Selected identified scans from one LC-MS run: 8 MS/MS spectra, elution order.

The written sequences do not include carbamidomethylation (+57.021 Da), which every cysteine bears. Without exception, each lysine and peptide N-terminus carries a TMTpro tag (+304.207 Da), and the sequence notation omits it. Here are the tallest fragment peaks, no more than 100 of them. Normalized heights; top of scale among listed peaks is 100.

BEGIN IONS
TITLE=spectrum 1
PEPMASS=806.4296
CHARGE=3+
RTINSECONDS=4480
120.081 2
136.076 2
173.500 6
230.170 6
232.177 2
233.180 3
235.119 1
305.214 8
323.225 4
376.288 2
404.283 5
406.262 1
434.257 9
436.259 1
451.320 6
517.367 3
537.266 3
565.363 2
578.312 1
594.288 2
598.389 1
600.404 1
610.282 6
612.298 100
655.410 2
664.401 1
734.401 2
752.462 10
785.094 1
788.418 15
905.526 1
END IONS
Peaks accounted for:
- F immonium, 120.081
- Y immonium, 136.076
- cleaved tag, 305.214
- a1, 376.288
- b1, 404.283
- y1, 451.320
- b2, 517.367
- y2, 598.389
- b3-CH4SO, 600.404
- y3, 655.410
- b3, 664.401
- y4, 752.462
- parent-CH4SO(3+), 785.094
Match: VLM[Oxidation]YGTELDADHPGFK - 0.90
Mods: oxidation on M3
Formula: C97[13C]14H171N21[15N]4O32S
Calculated mass: 2416.2594 Da
Intensity explained: 21%
Bonds covered: 7 of 15
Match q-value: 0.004
Residues the ladder does not order: Y4-H12

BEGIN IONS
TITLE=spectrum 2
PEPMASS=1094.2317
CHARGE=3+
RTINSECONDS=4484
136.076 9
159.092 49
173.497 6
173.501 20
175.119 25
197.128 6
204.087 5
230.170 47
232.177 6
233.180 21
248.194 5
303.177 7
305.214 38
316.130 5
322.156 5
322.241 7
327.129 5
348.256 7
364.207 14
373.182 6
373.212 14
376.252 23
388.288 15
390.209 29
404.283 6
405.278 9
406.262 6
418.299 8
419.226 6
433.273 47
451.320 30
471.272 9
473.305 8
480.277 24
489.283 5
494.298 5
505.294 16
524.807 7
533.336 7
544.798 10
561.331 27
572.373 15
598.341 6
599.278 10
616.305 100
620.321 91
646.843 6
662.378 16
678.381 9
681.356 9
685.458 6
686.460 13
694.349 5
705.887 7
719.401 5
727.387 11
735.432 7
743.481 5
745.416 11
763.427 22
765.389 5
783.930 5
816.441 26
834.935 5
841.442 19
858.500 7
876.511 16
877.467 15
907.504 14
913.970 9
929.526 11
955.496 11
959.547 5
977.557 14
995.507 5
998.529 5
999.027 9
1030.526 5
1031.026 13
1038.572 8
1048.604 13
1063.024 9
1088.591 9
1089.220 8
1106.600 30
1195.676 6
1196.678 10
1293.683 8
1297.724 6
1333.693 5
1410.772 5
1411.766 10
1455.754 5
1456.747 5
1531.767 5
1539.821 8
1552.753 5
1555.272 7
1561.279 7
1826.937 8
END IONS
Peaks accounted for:
- Y immonium, 136.076
- W immonium, 159.092
- y1, 175.119
- y2, 303.177
- cleaved tag, 305.214
- y3-NH3, 373.182
- y3, 390.209
- a1, 405.278
- b1, 433.273
- y6(2+), 524.807
- a2, 533.336
- b2, 561.331
- y7(2+), 598.341
- y5-NH3, 599.278
- y5, 616.305
- b3, 662.378
- y9(2+), 705.887
- a4, 735.432
- b4-H2O, 745.416
- b4, 763.427
- b5-H2O, 858.500
- b5, 876.511
- b6-H2O, 959.547
- b6, 977.557
- y6, 1048.604
- b7-H2O, 1088.591
- b7, 1106.600
- y7, 1195.676
- y9, 1410.772
- b9, 1455.754
- b9 M+1, 1456.747
- y10, 1539.821
Match: QQTTLTEWYSAQENTFKPESQR - 0.99
Mods: only the fixed ones
Formula: C132[13C]14H224N34[15N]4O47
Calculated mass: 3279.6657 Da
Intensity explained: 42%
Bonds covered: 16 of 21
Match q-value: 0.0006
Residues the ladder does not order: W8-Y9, S10-Q12, N14-T15, P18-E19

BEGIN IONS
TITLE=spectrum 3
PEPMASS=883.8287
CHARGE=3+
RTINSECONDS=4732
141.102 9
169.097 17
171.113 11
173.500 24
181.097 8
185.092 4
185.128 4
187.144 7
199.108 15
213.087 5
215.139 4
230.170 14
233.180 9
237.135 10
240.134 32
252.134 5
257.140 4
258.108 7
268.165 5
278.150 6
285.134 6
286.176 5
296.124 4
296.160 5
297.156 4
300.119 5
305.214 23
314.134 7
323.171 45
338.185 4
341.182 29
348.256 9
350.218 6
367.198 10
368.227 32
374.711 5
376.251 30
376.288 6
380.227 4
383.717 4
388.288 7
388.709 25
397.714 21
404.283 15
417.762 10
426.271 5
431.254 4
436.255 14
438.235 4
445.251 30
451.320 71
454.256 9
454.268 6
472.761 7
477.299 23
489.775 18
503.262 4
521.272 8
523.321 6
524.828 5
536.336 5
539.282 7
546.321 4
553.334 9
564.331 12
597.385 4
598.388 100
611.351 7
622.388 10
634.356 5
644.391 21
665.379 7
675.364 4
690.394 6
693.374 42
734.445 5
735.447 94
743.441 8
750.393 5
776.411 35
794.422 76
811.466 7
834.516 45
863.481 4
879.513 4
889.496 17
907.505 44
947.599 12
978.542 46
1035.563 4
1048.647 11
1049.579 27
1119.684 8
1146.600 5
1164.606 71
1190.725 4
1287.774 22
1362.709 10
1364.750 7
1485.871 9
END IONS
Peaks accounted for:
- int. PA-CO, 141.102
- int. PA, 169.097
- int. PT-CO, 171.113
- int. PT-H2O, 181.097
- int. DP-CO, 185.092
- int. LA, 185.128
- int. TL-CO, 187.144
- int. PT, 199.108
- int. DP, 213.087
- int. TL, 215.139
- int. VH, 237.135
- int. PAA, 240.134
- int. HF-CO, 257.140
- int. AAD, 258.108
- int. TLA-H2O, 268.165
- int. PTP-H2O, 278.150
- int. HF, 285.134
- int. TLA, 286.176
- int. DPT-H2O, 296.124
- int. PTP, 296.160
- cleaved tag, 305.214
- int. DPT, 314.134
- int. TPAA, 341.182
- a1, 348.256
- int. IVH, 350.218
- int. PTPA, 367.198
- y3(2+), 368.227
- b1, 376.251
- y4(2+), 417.762
- int. PTPAA, 438.235
- y1, 451.320
- int. PAATI, 454.268
- b2, 477.299
- y6(2+), 524.828
- a3, 536.336
- int. PTPAAT, 539.282
- b3-H2O, 546.321
- int. PAATIV, 553.334
- b3, 564.331
- y2, 598.388
- y9(2+), 644.391
- a4, 665.379
- b4-H2O, 675.364
- b4, 693.374
- y3, 735.447
- y11(2+), 743.441
- b5-H2O, 776.411
- b5, 794.422
- y4, 834.516
- y14-NH3(2+), 863.481
- a6, 879.513
- b6-H2O, 889.496
- b6, 907.505
- y5, 947.599
- b7, 978.542
- y6, 1048.647
- b8, 1049.579
- y7, 1119.684
- b9-H2O, 1146.600
- b9, 1164.606
- y8, 1190.725
- y9, 1287.774
- b11, 1362.709
- y11, 1485.871
Match: ATSETLAADPTPAATIVHFK - 0.99
Mods: only the fixed ones
Formula: C107[13C]14H195N25[15N]4O36
Calculated mass: 2648.4671 Da
Intensity explained: 77%
Bonds covered: 18 of 19
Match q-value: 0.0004
Residues the ladder does not order: P10-T11

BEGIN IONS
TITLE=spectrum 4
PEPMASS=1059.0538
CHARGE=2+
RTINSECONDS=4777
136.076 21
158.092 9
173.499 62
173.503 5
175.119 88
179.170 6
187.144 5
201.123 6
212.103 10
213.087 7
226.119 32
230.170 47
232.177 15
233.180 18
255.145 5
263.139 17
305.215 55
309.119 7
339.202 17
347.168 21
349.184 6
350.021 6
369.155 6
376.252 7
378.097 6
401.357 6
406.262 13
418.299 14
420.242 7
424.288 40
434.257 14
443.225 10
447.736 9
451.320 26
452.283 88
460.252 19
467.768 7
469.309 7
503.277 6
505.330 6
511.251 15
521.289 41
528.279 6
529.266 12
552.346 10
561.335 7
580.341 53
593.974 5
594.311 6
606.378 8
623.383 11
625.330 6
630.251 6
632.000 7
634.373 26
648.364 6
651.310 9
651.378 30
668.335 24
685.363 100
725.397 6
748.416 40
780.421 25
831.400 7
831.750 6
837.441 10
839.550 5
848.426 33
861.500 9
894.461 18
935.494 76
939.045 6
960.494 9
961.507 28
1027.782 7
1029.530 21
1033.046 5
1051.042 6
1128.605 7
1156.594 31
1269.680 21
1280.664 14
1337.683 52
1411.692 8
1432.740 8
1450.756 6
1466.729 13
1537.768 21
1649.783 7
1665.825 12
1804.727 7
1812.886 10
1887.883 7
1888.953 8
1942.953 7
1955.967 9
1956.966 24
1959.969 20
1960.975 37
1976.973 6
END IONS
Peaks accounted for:
- Y immonium, 136.076
- y1-NH3, 158.092
- y1, 175.119
- int. PQ, 226.119
- int. YV, 263.139
- cleaved tag, 305.215
- int. PQI, 339.202
- y3, 347.168
- a1, 424.288
- y4-NH3, 443.225
- b1, 452.283
- y4, 460.252
- int. PQIGD, 511.251
- a2, 552.346
- b2, 580.341
- a3, 623.383
- b3, 651.378
- y6-NH3, 668.335
- y6, 685.363
- b4, 780.421
- y7-NH3, 831.400
- b5, 837.441
- y7, 848.426
- b6, 894.461
- y8, 961.507
- a8, 1128.605
- b8, 1156.594
- b9, 1269.680
- y11, 1280.664
- y12, 1337.683
- b10, 1432.740
- y13, 1466.729
- y14, 1537.768
- y15, 1665.825
Match: FQAEGGYVLYPQIGDR - 0.99
Mods: only the fixed ones
Formula: C91[13C]7H146N22[15N]2O28
Calculated mass: 2116.0914 Da
Intensity explained: 53%
Bonds covered: 12 of 15
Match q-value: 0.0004
Residues the ladder does not order: Y7-V8, P11-Q12, G14-D15

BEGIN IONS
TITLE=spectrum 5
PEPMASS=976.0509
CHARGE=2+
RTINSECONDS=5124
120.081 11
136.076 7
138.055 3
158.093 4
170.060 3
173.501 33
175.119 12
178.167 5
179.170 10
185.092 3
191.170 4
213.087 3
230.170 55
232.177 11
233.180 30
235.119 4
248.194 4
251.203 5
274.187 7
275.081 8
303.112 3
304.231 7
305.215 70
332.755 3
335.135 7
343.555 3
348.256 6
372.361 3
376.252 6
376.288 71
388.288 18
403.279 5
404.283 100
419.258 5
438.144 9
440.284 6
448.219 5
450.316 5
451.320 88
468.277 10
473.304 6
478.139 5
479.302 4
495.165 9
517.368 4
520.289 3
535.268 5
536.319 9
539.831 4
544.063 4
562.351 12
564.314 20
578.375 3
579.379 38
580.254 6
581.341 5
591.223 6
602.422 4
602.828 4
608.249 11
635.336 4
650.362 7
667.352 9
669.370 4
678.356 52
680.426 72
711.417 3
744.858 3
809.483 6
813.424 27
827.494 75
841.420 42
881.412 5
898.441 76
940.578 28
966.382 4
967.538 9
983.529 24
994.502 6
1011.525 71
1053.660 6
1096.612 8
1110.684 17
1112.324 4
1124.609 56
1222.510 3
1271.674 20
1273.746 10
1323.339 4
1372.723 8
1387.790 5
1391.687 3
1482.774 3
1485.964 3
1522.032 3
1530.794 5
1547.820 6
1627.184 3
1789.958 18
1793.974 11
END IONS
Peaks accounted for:
- F immonium, 120.081
- Y immonium, 136.076
- int. CN, 275.081
- cleaved tag, 305.215
- int. NYG, 335.135
- a1, 376.288
- b1, 404.283
- int. CNY, 438.144
- int. NYGL, 448.219
- y1, 451.320
- int. CNYG, 495.165
- a2, 536.319
- y2-NH3, 562.351
- b2, 564.314
- y2, 579.379
- a3, 650.362
- b3, 678.356
- y3, 680.426
- y4-H2O, 809.483
- a4, 813.424
- y4, 827.494
- b4, 841.420
- b5-NH3, 881.412
- b5, 898.441
- y5, 940.578
- parent-NH3(2+), 967.538
- a6, 983.529
- b6-NH3, 994.502
- b6, 1011.525
- y6, 1053.660
- a7, 1096.612
- y7, 1110.684
- b7, 1124.609
- b8, 1271.674
- y8, 1273.746
- b9, 1372.723
- y9, 1387.790
- b10-H2O, 1482.774
- y10-NH3, 1530.794
- y10, 1547.820
Match: VCNYGLIFTQK - 0.99
Mods: only the fixed ones
Formula: C77[13C]14H145N17[15N]4O23S
Calculated mass: 1950.0894 Da
Intensity explained: 72%
Bonds covered: 10 of 10
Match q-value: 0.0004
Residues the ladder does not order: none

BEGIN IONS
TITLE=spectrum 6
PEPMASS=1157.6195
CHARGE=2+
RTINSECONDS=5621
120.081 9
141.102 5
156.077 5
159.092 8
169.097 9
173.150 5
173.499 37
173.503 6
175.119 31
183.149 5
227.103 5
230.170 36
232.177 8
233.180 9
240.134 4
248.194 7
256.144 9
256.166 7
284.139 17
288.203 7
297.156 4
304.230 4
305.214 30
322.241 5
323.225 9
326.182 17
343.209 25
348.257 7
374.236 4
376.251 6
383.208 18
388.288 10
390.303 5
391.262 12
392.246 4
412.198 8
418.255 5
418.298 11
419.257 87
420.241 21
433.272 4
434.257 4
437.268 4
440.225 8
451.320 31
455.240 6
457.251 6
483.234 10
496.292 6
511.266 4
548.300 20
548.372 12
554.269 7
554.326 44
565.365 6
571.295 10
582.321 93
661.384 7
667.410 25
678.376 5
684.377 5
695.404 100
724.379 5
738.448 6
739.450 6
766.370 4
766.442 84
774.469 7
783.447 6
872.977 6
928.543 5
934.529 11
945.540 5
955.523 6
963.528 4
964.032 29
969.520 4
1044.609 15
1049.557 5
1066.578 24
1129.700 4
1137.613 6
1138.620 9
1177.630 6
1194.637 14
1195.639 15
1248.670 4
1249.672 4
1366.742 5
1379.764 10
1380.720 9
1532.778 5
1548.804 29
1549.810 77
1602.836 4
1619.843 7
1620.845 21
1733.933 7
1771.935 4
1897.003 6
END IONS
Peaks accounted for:
- int. AP-CO, 141.102
- W immonium, 159.092
- int. AP, 169.097
- y1, 175.119
- int. APA, 240.134
- int. PW-CO, 256.144
- int. PW, 284.139
- cleaved tag, 305.214
- y3-NH3, 326.182
- y3, 343.209
- int. PWV, 383.208
- a1, 391.262
- int. PAWG, 412.198
- b1, 419.257
- y4-NH3, 440.225
- y4, 457.251
- int. PAWGA, 483.234
- int. PWVI, 496.292
- y5-NH3, 554.269
- a2, 554.326
- y5, 571.295
- b2, 582.321
- a3, 667.410
- b3-NH3, 678.376
- y6, 684.377
- b3, 695.404
- int. PWVINN, 724.379
- a4, 738.448
- b4, 766.442
- y7, 783.447
- b6, 934.529
- y8, 969.520
- y9-NH3, 1049.557
- y9, 1066.578
- y10, 1137.613
- b8, 1177.630
- y11, 1194.637
- y11 M+1, 1195.639
- b9, 1248.670
- b9 M+1, 1249.672
- y12, 1380.720
- y14, 1548.804
- y15, 1619.843
Match: NYLAPAWGAPWVINNPAR - 0.99
Mods: only the fixed ones
Formula: C103[13C]7H161N27[15N]2O26
Calculated mass: 2313.2343 Da
Intensity explained: 59%
Bonds covered: 15 of 17
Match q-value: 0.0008
Residues the ladder does not order: P5-A6, P16-A17

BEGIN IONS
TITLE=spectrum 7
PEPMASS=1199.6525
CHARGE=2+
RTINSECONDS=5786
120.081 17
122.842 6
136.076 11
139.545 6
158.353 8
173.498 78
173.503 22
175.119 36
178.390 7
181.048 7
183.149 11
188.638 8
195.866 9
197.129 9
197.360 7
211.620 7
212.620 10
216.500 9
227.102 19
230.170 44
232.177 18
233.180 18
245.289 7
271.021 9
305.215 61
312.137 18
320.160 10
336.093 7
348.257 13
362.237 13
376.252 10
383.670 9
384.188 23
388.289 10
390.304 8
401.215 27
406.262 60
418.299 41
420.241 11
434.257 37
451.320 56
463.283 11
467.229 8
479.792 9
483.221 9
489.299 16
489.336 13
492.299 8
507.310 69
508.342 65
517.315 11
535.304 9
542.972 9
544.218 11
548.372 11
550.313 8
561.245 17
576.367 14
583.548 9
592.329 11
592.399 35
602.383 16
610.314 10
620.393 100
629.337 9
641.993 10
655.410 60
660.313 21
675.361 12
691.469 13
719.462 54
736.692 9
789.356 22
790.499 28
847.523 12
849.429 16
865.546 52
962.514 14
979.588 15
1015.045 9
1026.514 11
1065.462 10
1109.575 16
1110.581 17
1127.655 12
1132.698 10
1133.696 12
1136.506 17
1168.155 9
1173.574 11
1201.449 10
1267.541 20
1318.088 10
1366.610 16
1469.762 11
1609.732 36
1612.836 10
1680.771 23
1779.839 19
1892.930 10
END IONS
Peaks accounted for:
- F immonium, 120.081
- cleaved tag, 305.215
- a1, 406.262
- b1, 434.257
- y1, 451.320
- a2, 507.310
- y2, 508.342
- b2, 535.304
- b3, 592.329
- y3, 655.410
- b4-CH4SO, 675.361
- b6-CH4SO, 849.429
- y5, 865.546
- b7-CH4SO, 962.514
- y6, 979.588
- b7, 1026.514
- b8-CH4SO, 1109.575
- b8-CH4SO M+1, 1110.581
- b8, 1173.574
- b11-CH4SO, 1469.762
Match: ETGM[Oxidation]SSLFVFNPIFGK - 0.99
Mods: oxidation on M4
Formula: C99[13C]14H174N20[15N]4O30S
Calculated mass: 2397.2900 Da
Intensity explained: 32%
Bonds covered: 10 of 15
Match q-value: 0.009
Residues the ladder does not order: M4-L7, V9-F10, P12-I13
Likely also present: TTLVAGSVVMAFEEVCPER (2+), giving y1 175.119, y3 401.215, y4 561.245, b3 620.393, y5 660.313, b4 719.462, y6 789.356, b5 790.499, b6 847.523, y8 1065.462, y9 1136.506, y10 1267.541, y11 1366.610, y14 1609.732, y15 1680.771, y16 1779.839, y17 1892.930

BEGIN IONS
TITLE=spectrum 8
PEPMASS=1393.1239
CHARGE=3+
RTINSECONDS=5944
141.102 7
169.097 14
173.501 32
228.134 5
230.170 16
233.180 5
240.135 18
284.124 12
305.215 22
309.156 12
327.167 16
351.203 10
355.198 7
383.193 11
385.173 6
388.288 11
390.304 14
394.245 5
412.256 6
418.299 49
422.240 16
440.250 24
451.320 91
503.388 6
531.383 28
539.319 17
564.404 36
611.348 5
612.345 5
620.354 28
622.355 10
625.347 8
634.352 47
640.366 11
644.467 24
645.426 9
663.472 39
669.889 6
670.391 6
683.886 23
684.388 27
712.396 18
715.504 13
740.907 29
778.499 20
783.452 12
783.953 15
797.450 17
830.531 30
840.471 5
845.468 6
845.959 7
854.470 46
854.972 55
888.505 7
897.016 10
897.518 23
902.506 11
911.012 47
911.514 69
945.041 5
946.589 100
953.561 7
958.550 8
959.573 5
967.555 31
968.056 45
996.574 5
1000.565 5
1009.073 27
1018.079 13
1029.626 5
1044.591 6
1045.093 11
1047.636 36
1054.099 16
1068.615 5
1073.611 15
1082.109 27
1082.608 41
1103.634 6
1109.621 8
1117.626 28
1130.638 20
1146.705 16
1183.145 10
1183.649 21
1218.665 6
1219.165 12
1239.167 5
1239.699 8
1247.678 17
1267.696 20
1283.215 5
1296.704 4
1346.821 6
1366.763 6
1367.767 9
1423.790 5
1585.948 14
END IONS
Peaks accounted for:
- int. PA-CO, 141.102
- int. PA, 169.097
- int. IN, 228.134
- int. PAA, 240.135
- int. PAD, 284.124
- cleaved tag, 305.215
- int. PAAS, 327.167
- int. PADV, 383.193
- int. TPAD, 385.173
- a1, 390.304
- b1, 418.299
- int. PAASL, 440.250
- y1, 451.320
- a2, 503.388
- b2, 531.383
- int. PAASLV, 539.319
- y2, 564.404
- b9-H2O(2+), 625.347
- b9(2+), 634.352
- b3, 644.467
- y3, 663.472
- b10(2+), 683.886
- b10(2+) M+1, 684.388
- b11(2+), 712.396
- b4, 715.504
- b12(2+), 740.907
- y4, 778.499
- b13(2+), 797.450
- b5, 830.531
- b14-H2O(2+), 845.468
- b14-NH3(2+), 845.959
- b14(2+), 854.470
- b14(2+) M+1, 854.972
- b15-NH3(2+), 902.506
- b15(2+), 911.012
- b15(2+) M+1, 911.514
- y6, 946.589
- b16-H2O(2+), 958.550
- b6, 959.573
- b16(2+), 967.555
- b16(2+) M+1, 968.056
- b17-H2O(2+), 1009.073
- b17(2+), 1018.079
- y7-H2O, 1029.626
- b18-H2O(2+), 1044.591
- b18-NH3(2+), 1045.093
- y7, 1047.636
- b7, 1073.611
- b19(2+), 1082.109
- b19(2+) M+1, 1082.608
- b20(2+), 1117.626
- b8, 1130.638
- y8, 1146.705
- b21(2+), 1183.145
- b21(2+) M+1, 1183.649
- b22(2+), 1218.665
- b22(2+) M+1, 1219.165
- a9, 1239.699
- b9, 1267.696
- b24(2+), 1296.704
- y10, 1346.821
- b10, 1366.763
- b10 M+1, 1367.767
- b11, 1423.790
- y13, 1585.948
Match: LLLADENGHVGGINLLTAGAMAGVPAASLVTPADVIK - 0.99
Mods: only the fixed ones
Formula: C174[13C]14H316N44[15N]4O55S
Calculated mass: 4176.3477 Da
Intensity explained: 80%
Bonds covered: 30 of 36
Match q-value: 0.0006
Residues the ladder does not order: A18-G19, G23-V24, P25-A27, S28-L29, P32-A33

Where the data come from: Organism(s): Rattus norvegicus. Sample details: material: whole brain. Digest: trypsin. Mass spectrometer: Orbitrap Fusion. Fragmentation method: HCD.